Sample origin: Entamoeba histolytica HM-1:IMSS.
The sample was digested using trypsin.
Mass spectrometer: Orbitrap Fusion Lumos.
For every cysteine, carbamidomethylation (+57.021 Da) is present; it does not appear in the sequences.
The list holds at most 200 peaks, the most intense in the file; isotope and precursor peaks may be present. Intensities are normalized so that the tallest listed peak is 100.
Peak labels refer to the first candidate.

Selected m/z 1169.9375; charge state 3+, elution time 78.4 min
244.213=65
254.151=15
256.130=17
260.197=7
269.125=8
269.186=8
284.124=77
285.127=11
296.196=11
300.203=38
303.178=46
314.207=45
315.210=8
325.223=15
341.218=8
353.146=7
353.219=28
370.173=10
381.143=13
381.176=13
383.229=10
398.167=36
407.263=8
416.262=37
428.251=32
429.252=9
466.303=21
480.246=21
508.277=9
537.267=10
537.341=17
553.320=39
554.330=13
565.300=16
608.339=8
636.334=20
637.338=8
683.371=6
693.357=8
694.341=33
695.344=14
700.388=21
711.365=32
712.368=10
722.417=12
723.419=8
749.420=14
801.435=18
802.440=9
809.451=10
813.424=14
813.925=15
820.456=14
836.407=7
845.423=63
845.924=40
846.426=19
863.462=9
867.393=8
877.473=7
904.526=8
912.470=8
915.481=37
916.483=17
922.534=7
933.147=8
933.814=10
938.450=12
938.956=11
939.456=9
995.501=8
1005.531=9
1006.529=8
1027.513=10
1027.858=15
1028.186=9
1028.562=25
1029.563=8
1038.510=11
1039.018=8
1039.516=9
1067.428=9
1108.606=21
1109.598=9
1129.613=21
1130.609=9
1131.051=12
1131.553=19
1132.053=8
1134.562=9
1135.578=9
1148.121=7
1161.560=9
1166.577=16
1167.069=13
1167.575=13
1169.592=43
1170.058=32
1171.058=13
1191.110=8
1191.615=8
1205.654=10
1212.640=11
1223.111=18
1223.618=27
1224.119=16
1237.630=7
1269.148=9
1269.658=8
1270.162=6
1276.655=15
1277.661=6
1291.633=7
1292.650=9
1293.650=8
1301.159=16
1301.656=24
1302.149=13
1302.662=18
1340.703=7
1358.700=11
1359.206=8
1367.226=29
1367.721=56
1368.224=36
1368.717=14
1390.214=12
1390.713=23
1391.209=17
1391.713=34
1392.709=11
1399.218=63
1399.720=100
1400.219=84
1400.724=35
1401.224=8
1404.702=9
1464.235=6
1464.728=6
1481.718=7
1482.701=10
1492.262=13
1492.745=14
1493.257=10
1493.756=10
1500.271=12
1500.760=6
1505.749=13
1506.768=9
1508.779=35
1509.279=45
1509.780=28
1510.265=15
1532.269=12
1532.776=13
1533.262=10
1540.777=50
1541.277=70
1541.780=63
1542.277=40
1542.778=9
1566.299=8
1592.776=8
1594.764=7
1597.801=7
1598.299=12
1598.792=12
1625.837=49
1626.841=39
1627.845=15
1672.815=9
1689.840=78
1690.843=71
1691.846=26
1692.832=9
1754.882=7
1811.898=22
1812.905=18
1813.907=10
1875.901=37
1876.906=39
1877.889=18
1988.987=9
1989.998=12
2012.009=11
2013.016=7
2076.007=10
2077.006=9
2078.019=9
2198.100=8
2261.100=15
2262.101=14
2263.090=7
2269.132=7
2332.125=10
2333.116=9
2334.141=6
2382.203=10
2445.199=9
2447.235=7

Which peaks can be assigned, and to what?
internal PVG: 254.151
internal NPG: 269.125
internal PGE: 284.124
internal PGE isotope: 285.127
b3-H2O+: 296.196
y3+: 303.178
b3+: 314.207
b3+ isotope: 315.210
internal LIN: 341.218
internal PVGV: 353.219
internal PGEP: 381.176
internal NPGE: 398.167
y4+: 416.262
b4+: 428.251
b4+ isotope: 429.252
internal PVGVL: 466.303
internal PGEPV: 480.246
b5-NH3+: 508.277
internal PGEPVG: 537.267
internal PVGVLA: 537.341
y5+: 553.320
a7+: 683.371
b7-H2O+: 693.357
b7-NH3+: 694.341
b7-NH3+ isotope: 695.344
y6+: 700.388
b7+: 711.365
b7+ isotope: 712.368
y7+: 801.435
y7+ isotope: 802.440
y15-CH4SO++: 813.424
y15-CH4SO++ isotope: 813.925
y15-H2O++: 836.407
y15++: 845.423
y15++ isotope: 845.924
y15++ 2nd isotope: 846.426
y8+: 915.481
y8+ isotope: 916.483
y17++: 938.450
y17++ isotope: 938.956
y17++ 2nd isotope: 939.456
y9+: 1028.562
y9+ isotope: 1029.563
y19++: 1038.510
y19++ isotope: 1039.018
y19++ 2nd isotope: 1039.516
y10+: 1129.613
y10+ isotope: 1130.609
y21++: 1131.051
y21++ isotope: 1131.553
y21++ 2nd isotope: 1132.053
y22++: 1166.577
y22++ isotope: 1167.069
y22++ 2nd isotope: 1167.575
y23-CH4SO++: 1191.110
y23-CH4SO++ isotope: 1191.615
y11-CH4SO+: 1212.640
y23++: 1223.111
y23++ isotope: 1223.618
y23++ 2nd isotope: 1224.119
y11+: 1276.655
y11+ isotope: 1277.661
y25-NH3++: 1292.650
y25++: 1301.159
y25++ isotope: 1301.656
y25++ 2nd isotope: 1302.149
y25++ 3rd isotope: 1302.662
y12-CH4SO+: 1340.703
y27-CH4SO++: 1367.226
y27-CH4SO++ isotope: 1367.721
y27-CH4SO++ 2nd isotope: 1368.224
y27-CH4SO++ 3rd isotope: 1368.717
y27-H2O++: 1390.214
y27-NH3++: 1390.713
y27-NH3++ isotope: 1391.209
y27-NH3++ 2nd isotope: 1391.713
y27++: 1399.218
y27++ isotope: 1399.720
y27++ 2nd isotope: 1400.219
y27++ 3rd isotope: 1400.724
y12+: 1404.702
y29++: 1492.262
y13+: 1505.749
y30-CH4SO++: 1508.779
y30-CH4SO++ isotope: 1509.279
y30-CH4SO++ 2nd isotope: 1509.780
y30-NH3++: 1532.269
y30-NH3++ isotope: 1532.776
y30++: 1540.777
y30++ isotope: 1541.277
y30++ 2nd isotope: 1541.780
y30++ 3rd isotope: 1542.277
y14+: 1592.776
y31++: 1597.801
y31++ isotope: 1598.299
y31++ 2nd isotope: 1598.792
y15-CH4SO+: 1625.837
y15-CH4SO+ isotope: 1626.841
y15-CH4SO+ 2nd isotope: 1627.845
y15-NH3+: 1672.815
y15+: 1689.840
y15+ isotope: 1690.843
y15+ 2nd isotope: 1691.846
y16-CH4SO+: 1754.882
y17-CH4SO+: 1811.898
y17-CH4SO+ isotope: 1812.905
y17-CH4SO+ 2nd isotope: 1813.907
y17+: 1875.901
y17+ isotope: 1876.906
y18+: 1988.987
y18+ isotope: 1989.998
y19-CH4SO+: 2012.009
y19-CH4SO+ isotope: 2013.016
y19+: 2076.007
y19+ isotope: 2077.006
y19+ 2nd isotope: 2078.019
y21+: 2261.100
y21+ isotope: 2262.101
y21+ 2nd isotope: 2263.090
y22+: 2332.125
y22+ isotope: 2333.116
y23+: 2445.199

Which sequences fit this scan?
SLINPGEPVGVLAGQSIGEPSTQM(+15.99)TLNTFHLAGR
Probability: 0.99
Could also be: nothing close

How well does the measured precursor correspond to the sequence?
Expected m/z 1169.9349; deviation +2.3 ppm.

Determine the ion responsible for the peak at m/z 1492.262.
At m/z 1492.262: y29++, corresponding to the last 29 residues (GEPVGVLAGQSIGEPSTQMTLNTFHLAGR), charge 2+.

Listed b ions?
b3, b4 and b7.